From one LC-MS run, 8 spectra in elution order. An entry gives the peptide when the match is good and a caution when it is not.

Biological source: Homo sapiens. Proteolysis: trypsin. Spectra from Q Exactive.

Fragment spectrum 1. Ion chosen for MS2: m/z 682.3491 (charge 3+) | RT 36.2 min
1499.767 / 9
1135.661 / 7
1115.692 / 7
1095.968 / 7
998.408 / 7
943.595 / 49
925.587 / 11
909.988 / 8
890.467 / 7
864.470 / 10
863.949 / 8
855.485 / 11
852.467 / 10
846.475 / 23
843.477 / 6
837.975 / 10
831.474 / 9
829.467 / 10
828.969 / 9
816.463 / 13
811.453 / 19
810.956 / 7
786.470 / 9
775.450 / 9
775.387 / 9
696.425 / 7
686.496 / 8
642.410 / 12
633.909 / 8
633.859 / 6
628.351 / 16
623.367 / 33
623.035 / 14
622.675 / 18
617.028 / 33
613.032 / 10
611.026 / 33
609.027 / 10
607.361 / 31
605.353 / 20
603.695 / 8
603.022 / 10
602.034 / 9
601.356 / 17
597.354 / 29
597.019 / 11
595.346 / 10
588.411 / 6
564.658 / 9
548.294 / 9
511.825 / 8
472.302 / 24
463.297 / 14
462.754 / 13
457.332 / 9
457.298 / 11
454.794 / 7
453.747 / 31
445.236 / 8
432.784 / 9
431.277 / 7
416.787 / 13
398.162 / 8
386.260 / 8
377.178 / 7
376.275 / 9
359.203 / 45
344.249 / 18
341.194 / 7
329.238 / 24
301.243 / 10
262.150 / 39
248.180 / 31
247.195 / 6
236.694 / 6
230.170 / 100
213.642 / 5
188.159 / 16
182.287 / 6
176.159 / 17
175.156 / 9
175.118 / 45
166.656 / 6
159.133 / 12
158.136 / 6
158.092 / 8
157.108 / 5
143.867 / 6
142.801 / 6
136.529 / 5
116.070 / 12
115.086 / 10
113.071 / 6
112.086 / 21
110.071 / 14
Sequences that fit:
1) [+229.1629]-VK[+229.1629]SST[+79.9663]PPRQS[+79.9663]PSR (likely)
2) [+229.1629]-VK[+229.1629]S[+79.9663]STPPRQS[+79.9663]PSR (unlikely)
3) [+229.1629]-VK[+229.1629]SS[+79.9663]TPPRQS[+79.9663]PSR (unlikely)
Organism: Homo sapiens
Matched peaks for the leading candidate: 112.086 [imm(R-17)]; 157.108 [y1-18]; 158.092 [y1-17]; 175.118 [y1]; 230.170 [tag ion]; 262.150 [y2]; 301.243 [a1]; 329.238 [b1]; 341.194 [y3-18]; 359.203 [y3]; 453.747 [y8-98^2+]; 472.302 [b5-98^2+]; 686.496 [b2]; 943.595 [b5-98]

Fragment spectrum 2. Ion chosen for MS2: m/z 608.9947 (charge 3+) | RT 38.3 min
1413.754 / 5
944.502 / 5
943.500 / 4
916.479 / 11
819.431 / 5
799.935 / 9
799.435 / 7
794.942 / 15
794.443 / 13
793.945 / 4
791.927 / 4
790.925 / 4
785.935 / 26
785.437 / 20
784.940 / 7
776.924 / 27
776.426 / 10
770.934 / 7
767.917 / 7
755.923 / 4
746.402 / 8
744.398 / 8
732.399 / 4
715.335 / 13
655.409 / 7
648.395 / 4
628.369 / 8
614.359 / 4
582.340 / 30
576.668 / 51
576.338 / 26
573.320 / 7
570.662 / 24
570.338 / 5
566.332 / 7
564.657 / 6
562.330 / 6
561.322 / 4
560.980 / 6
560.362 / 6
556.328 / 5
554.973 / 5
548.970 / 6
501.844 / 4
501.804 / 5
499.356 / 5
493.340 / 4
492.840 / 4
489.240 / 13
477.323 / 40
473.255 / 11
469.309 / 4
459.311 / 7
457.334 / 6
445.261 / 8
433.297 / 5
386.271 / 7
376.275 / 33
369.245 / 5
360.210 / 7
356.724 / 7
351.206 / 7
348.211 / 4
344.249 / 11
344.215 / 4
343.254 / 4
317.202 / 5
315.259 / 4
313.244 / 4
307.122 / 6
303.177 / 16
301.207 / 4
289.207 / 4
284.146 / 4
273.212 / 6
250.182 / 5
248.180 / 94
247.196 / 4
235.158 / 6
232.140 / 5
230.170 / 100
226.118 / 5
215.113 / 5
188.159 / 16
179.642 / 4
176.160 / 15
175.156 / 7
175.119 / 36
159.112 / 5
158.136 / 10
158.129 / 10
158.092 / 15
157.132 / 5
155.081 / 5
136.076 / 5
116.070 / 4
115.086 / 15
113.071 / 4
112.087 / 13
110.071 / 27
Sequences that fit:
1) [+229.1629]-LRSS[+79.9663]K[+229.1629]PEGEAGR (possible)
2) [+229.1629]-LRS[+79.9663]SK[+229.1629]PEGEAGR (possible)
Organism: Homo sapiens
Matched peaks for the leading candidate: 112.087 [imm(R-17)]; 158.092 [y1-17]; 175.119 [y1]; 215.113 [y2-17]; 230.170 [tag ion]; 232.140 [y2]; 250.182 [b2^2+]; 303.177 [y3]; 315.259 [a1]; 343.254 [b1]; 489.240 [y5]; 499.356 [b2]; 576.338 [precursor-98^3+]; 576.668 [precursor-98^3+ 13C]; 648.395 [b8-98^2+]; 655.409 [b4-98]; 715.335 [y7]

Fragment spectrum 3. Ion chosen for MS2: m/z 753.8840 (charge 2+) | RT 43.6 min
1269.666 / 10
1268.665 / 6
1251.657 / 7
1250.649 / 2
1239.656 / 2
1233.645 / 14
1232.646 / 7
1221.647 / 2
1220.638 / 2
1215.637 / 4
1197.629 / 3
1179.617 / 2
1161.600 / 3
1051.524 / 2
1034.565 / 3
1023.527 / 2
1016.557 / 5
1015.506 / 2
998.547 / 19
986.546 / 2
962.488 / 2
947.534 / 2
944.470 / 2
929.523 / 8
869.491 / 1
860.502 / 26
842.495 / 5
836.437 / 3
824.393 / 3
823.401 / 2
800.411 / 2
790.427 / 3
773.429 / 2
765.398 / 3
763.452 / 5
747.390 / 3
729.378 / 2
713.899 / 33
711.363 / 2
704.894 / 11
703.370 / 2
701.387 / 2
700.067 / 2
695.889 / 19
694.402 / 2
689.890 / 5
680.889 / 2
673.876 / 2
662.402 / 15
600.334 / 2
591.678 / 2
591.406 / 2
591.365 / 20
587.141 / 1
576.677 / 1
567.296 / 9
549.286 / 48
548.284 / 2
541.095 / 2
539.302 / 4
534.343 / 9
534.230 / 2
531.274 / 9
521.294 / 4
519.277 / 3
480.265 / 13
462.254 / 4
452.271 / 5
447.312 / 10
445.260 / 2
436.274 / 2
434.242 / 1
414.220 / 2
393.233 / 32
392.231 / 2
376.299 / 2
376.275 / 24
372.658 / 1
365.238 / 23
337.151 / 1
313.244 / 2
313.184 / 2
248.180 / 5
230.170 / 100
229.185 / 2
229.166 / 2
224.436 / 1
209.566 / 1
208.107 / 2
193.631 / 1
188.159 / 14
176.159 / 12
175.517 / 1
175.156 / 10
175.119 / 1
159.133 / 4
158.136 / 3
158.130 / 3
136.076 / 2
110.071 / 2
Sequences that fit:
1) [+229.1629]-YSS[+79.9663]PTAGSAK[+229.1629] (confident)
Elemental formula: C57[13C]8H106N13[15N]2O23P; Monoisotopic mass: 1505.7533 Da; Organism: Homo sapiens; Order not fixed by the main ion series: none
Matched peaks: 136.076 [imm(Y)]; 230.170 [tag ion]; 365.238 [a1]; 376.275 [y1]; 393.233 [b1]; 447.312 [y2]; 452.271 [a2]; 462.254 [b2-18]; 480.265 [b2]; 534.343 [y3]; 549.286 [b3-98]; 591.365 [y4]; 662.402 [y5]; 704.894 [precursor-98^2+]; 747.390 [b5-98]; 763.452 [y6]; 842.495 [y7-18]; 860.502 [y7]; 929.523 [y8-98]; 1016.557 [y9-98]

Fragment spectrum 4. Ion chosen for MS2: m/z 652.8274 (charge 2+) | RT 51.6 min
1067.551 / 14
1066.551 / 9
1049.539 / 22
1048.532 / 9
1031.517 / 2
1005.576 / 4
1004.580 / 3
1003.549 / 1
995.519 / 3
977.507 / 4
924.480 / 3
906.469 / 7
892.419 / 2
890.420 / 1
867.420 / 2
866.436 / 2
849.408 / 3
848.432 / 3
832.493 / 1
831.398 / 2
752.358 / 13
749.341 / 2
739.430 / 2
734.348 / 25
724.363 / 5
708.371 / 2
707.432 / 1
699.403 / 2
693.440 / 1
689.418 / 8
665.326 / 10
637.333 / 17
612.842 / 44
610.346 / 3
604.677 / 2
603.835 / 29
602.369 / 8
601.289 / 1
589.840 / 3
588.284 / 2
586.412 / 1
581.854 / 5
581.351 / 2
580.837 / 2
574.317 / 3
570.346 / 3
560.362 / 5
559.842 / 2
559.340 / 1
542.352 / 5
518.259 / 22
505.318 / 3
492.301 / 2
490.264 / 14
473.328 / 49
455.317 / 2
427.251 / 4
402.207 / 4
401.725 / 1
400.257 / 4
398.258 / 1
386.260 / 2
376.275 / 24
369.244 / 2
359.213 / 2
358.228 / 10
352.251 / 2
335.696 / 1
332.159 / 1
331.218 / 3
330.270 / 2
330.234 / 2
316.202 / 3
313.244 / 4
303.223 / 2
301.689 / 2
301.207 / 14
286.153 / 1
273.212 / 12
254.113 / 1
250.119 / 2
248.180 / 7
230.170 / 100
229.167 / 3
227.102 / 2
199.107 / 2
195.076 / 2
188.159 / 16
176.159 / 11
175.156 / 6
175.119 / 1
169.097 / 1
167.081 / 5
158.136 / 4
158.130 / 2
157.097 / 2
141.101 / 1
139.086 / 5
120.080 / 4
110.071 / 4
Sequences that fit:
1) [+229.1629]-AGC[+57.0215]FS[+79.9663]PK[+229.1629] (confident)
Elemental formula: C49[13C]8H92N11[15N]2O17PS; Monoisotopic mass: 1303.6402 Da; Organism: Homo sapiens; Order not fixed by the main ion series: none
Matched peaks: 120.080 [imm(F)]; 230.170 [tag ion]; 273.212 [a1]; 301.207 [b1]; 330.234 [a2]; 358.228 [b2]; 376.275 [y1]; 455.317 [y2-18]; 473.328 [y2]; 490.264 [a3]; 518.259 [b3]; 542.352 [y3-98]; 603.835 [precursor-98^2+]; 637.333 [a4]; 665.326 [b4]; 689.418 [y4-98]; 734.348 [b5-98]; 831.398 [b6-98]; 906.469 [y6-98]

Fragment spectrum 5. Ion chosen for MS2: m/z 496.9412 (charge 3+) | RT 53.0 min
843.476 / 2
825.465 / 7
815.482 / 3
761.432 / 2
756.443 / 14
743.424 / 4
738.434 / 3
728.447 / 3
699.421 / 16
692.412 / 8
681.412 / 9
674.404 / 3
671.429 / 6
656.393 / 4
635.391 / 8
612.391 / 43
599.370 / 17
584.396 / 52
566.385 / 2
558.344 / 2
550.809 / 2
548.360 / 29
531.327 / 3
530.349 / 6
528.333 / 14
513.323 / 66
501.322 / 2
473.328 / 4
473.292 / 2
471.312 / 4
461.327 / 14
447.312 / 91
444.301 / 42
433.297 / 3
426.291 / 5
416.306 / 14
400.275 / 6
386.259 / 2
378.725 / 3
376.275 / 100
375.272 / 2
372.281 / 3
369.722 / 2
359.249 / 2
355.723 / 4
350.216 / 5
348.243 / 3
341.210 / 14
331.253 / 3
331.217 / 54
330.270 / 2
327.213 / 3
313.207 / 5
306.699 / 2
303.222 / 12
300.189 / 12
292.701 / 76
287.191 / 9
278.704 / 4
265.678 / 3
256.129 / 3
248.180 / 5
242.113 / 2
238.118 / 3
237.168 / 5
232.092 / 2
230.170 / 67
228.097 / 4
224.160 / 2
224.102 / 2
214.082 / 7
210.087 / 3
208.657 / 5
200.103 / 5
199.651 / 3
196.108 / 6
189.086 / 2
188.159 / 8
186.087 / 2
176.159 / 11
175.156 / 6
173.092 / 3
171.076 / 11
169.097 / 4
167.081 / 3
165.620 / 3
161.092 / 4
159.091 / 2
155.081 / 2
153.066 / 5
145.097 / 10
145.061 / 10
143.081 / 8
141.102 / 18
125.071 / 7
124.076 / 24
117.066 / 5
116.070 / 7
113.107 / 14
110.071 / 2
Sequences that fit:
1) [+229.1629]-TIS[+79.9663]VSGSTAK[+229.1629] (probable)
Elemental formula: C55[13C]8H112N13[15N]2O23P; Monoisotopic mass: 1487.8002 Da; Organism: Homo sapiens; Order not fixed by the main ion series: S3-S5
Matched peaks: 117.066 [int. SG-28]; 145.061 [int. SG]; 145.097 [int. TA-28]; 155.081 [int. TA-18]; 161.092 [int. ST-28]; 171.076 [int. ST-18]; 173.092 [int. TA]; 189.086 [int. ST]; 214.082 [int. SGS-18]; 224.160 [y2^2+]; 230.170 [tag ion]; 232.092 [int. SGS]; 265.678 [y3-18^2+]; 303.222 [a1]; 331.217 [b1]; 359.249 [y1-17]; 376.275 [y1]; 416.306 [a2]; 426.291 [b2-18]; 444.301 [b2]; 447.312 [y2]; 513.323 [b3-98]; 530.349 [y3-18]; 548.360 [y3]; 612.391 [b4-98]; 635.391 [y4]; 674.404 [y5-18]; 692.412 [y5]; 699.421 [b5-98]; 756.443 [b6-98]; 761.432 [y6-18]; 843.476 [b7-98]

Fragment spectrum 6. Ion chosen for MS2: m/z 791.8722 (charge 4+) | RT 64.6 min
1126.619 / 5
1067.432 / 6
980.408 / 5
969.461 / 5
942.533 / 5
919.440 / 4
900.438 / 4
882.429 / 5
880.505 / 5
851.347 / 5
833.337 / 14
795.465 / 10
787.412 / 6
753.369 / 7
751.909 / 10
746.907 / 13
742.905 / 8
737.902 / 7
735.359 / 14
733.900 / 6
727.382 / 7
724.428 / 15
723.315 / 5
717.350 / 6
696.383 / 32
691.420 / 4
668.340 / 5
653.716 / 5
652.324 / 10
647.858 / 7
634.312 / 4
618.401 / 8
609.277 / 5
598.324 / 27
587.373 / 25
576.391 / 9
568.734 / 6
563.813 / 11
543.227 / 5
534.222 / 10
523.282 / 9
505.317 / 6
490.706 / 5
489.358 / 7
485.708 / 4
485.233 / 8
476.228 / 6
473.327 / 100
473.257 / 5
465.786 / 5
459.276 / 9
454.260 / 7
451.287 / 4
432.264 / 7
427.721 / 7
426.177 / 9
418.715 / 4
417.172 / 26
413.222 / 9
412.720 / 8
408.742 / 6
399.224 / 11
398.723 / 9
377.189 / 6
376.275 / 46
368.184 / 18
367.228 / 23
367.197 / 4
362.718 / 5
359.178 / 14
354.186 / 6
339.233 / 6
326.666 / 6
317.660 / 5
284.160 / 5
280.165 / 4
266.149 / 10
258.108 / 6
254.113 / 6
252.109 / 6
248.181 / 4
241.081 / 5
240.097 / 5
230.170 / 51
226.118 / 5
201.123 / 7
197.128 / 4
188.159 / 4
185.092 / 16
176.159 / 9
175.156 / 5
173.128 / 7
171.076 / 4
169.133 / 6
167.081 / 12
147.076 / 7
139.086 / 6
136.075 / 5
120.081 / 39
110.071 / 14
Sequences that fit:
1) [+229.1629]-HSS[+79.9663]ETFSSTTTVTPVS[+79.9663]PSFAHNPK[+229.1629] (probable)
2) [+229.1629]-HS[+79.9663]SETFSSTTTVTPVS[+79.9663]PSFAHNPK[+229.1629] (unlikely)
Elemental formula: C127[13C]8H210N32[15N]2O49P2; Monoisotopic mass: 3163.4670 Da; Organism: Homo sapiens; Order not fixed by the main ion series: S3-T5, F6-S7, S8-S16, P17-S18
Matched peaks for the leading candidate: 110.071 [imm(H)]; 120.081 [imm(F)]; 167.081 [int. PS-18]; 169.133 [int. PV-28]; 173.128 [int. TV-28]; 185.092 [int. PS]; 197.128 [int. PV]; 201.123 [int. TV]; 230.170 [tag ion]; 252.109 [int. HN]; 326.666 [b4-98^2+]; 339.233 [a1]; 362.718 [y4^2+]; 367.228 [b1]; 376.275 [y1]; 377.189 [b5-98^2+]; 399.224 [int. TVTP]; 417.172 [b5-18^2+]; 426.177 [b5^2+]; 454.260 [b2]; 473.327 [y2]; 490.706 [b6-18^2+]; 523.282 [b3-98]; 534.222 [b7-18^2+]; 543.227 [b7^2+]; 563.813 [y8^2+]; 587.373 [y3]; 598.324 [y9-98^2+]; 647.858 [y10-98^2+]; 652.324 [b4-98]; 696.383 [y11-98^2+]; 724.428 [y4]; 746.907 [y12-98^2+]; 753.369 [b5-98]; 795.465 [y5]; 833.337 [b5-18]; 851.347 [b5]; 900.438 [b6-98]; 942.533 [y6]; 980.408 [b6-18]; 1067.432 [b7-18]; 1126.619 [y8]

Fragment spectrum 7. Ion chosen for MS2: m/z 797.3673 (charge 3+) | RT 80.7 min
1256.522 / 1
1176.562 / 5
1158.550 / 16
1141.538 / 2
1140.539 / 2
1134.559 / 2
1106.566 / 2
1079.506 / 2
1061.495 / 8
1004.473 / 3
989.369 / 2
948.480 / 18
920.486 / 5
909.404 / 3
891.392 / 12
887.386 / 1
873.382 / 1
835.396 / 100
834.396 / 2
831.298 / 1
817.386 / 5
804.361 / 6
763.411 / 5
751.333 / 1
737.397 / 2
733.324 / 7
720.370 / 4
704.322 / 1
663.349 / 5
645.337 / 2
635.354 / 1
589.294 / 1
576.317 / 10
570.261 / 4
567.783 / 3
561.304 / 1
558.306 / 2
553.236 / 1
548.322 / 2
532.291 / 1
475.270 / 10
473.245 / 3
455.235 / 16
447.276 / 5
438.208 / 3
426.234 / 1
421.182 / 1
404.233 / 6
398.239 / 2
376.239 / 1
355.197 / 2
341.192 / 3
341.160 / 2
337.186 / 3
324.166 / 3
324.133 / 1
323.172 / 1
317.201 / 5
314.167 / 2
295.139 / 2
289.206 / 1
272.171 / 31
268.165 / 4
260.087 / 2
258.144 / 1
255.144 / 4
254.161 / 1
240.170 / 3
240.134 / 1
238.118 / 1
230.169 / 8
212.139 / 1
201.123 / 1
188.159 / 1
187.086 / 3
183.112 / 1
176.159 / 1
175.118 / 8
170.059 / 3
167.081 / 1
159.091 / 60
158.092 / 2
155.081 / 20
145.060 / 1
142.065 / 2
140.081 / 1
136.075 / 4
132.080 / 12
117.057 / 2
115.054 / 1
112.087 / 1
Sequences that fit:
1) [+229.1629]-SSATSGDIWPGLSAYDNS[+79.9663]PR (confident)
Elemental formula: C97[13C]4H154N26[15N]O38P; Monoisotopic mass: 2389.0790 Da; Organism: Homo sapiens; Order not fixed by the main ion series: P10-L12, S13-A14, Y15-S18
Matched peaks: 112.087 [imm(R-17)]; 136.075 [imm(Y)]; 145.060 [int. SG]; 155.081 [int. PG]; 158.092 [y1-17]; 159.091 [imm(W)]; 175.118 [y1]; 183.112 [int. LS-18]; 201.123 [int. LS]; 230.169 [tag ion]; 240.134 [int. GLS-18]; 254.161 [y2-18]; 255.144 [y2-17]; 258.144 [int. GLS]; 260.087 [int. SGD]; 268.165 [int. PGL]; 272.171 [y2]; 289.206 [a1]; 317.201 [b1]; 341.160 [int. WPG]; 341.192 [y3-98]; 355.197 [int. PGLS]; 376.239 [a2]; 404.233 [b2]; 426.234 [int. PGLSA]; 447.276 [a3]; 455.235 [y4-98]; 475.270 [b3]; 548.322 [a4]; 558.306 [b4-18]; 570.261 [y5-98]; 576.317 [b4]; 589.294 [int. PGLSAY]; 635.354 [a5]; 645.337 [b5-18]; 663.349 [b5]; 720.370 [b6]; 733.324 [y6-98]; 804.361 [y7-98]; 817.386 [b7-18]; 831.298 [y6]; 835.396 [b7]; 891.392 [y8-98]; 920.486 [a8]; 948.480 [b8]; 989.369 [y8]; 1004.473 [y9-98]; 1061.495 [y10-98]; 1106.566 [a9]; 1134.559 [b9]; 1158.550 [y11-98]; 1256.522 [y11]

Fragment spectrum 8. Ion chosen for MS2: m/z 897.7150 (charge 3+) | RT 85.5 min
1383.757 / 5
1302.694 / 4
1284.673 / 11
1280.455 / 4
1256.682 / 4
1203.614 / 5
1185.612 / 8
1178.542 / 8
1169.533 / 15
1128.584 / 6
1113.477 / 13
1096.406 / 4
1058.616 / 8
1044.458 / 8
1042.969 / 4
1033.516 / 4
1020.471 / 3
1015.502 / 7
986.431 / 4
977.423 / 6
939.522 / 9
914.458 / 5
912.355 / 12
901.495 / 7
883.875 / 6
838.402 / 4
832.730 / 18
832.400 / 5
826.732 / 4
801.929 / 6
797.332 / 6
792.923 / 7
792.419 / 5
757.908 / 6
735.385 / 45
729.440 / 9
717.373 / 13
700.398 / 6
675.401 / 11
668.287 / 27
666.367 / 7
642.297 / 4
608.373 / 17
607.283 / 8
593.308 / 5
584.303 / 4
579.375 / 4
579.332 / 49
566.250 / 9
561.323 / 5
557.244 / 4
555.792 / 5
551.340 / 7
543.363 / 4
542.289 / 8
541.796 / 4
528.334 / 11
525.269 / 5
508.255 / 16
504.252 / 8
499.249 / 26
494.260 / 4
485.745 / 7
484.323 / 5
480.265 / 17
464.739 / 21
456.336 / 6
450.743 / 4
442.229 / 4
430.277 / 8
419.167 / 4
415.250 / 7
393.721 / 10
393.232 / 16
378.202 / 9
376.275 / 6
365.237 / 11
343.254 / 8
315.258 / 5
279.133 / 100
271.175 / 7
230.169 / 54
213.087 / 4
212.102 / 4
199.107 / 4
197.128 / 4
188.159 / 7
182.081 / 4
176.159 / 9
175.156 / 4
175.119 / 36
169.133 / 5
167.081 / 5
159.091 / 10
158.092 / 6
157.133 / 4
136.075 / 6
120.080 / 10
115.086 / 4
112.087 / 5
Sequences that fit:
1) [+229.1629]-YC[+57.0215]DEDS[+79.9663]DS[+79.9663]DK[+229.1629]EWIAALR (probable)
Elemental formula: C103[13C]8H171N25[15N]2O44P2S; Monoisotopic mass: 2690.1378 Da; Organism: Homo sapiens; Order not fixed by the main ion series: C2-D3, S6-D9, K10-E11, A14-L16
Matched peaks: 112.087 [imm(R-17)]; 136.075 [imm(Y)]; 158.092 [y1-17]; 159.091 [imm(W)]; 175.119 [y1]; 230.169 [tag ion]; 271.175 [y2-17]; 365.237 [a1]; 393.232 [b1]; 430.277 [y4]; 525.269 [a2]; 543.363 [y5]; 608.373 [y8^2+]; 668.287 [b3]; 700.398 [y10-98^2+]; 729.440 [y6]; 757.908 [y11-98^2+]; 797.332 [b4]; 912.355 [b5]; 1096.406 [b7-98]